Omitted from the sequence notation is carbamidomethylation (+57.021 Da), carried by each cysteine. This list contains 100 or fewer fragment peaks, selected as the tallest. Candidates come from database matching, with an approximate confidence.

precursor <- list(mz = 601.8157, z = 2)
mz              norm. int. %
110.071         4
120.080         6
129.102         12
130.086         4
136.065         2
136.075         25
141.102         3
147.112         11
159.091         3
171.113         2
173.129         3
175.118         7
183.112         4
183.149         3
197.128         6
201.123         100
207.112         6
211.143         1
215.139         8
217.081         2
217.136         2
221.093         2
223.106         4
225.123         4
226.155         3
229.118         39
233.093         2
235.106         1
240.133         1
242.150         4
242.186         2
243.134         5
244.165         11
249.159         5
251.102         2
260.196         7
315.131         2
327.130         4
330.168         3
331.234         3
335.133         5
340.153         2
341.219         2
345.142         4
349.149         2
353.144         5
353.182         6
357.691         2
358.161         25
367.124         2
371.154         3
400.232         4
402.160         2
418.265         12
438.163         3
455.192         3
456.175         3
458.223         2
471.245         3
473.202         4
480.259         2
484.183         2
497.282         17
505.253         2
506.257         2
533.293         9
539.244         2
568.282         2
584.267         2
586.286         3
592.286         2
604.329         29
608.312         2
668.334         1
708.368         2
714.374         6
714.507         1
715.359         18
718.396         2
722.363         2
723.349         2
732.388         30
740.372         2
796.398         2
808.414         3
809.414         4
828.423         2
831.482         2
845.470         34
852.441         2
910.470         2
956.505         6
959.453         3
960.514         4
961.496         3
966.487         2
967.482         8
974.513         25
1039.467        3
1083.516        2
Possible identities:
#1 DLELQADSAIK	0.99
Formula: C51H87N13O20
Calculated monoisotopic mass: 1201.6190 Da
Precursor mass error: -1.8 ppm
Backbone bonds with an ion: 9 of 10
Taxon: Homo sapiens
Stretches of unproven order: D1-L2
Identified fragments: 147.112 is y1+, 260.196 is y2+, 331.234 is y3+, 418.265 is y4+, 533.293 is y5+, 604.329 is y6+, 732.388 is y7+, 845.470 is y8+, 974.513 is y9+, 229.118 is b2+, 358.161 is b3+, 471.245 is b4+, 129.102 is y1-H2O+, 130.086 is y1-NH3+, 242.186 is y2-H2O+, 714.374 is y7-H2O+, 715.359 is y7-NH3+, 357.691 is y7-H2O++, 956.505 is y9-H2O+, 340.153 is b3-H2O+, 201.123 is a2+, 330.168 is a3+, 215.139 is int(LE-CO), 225.123 is int(LE-H2O), 242.150 is int(LQ), 243.134 is int(LE), 315.131 is int(QAD), 345.142 is int(ADSA), 402.160 is int(QADS)

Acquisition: The analysed material came from Homo sapiens. Digestion was done with trypsin. These spectra were measured on Orbitrap Fusion Lumos.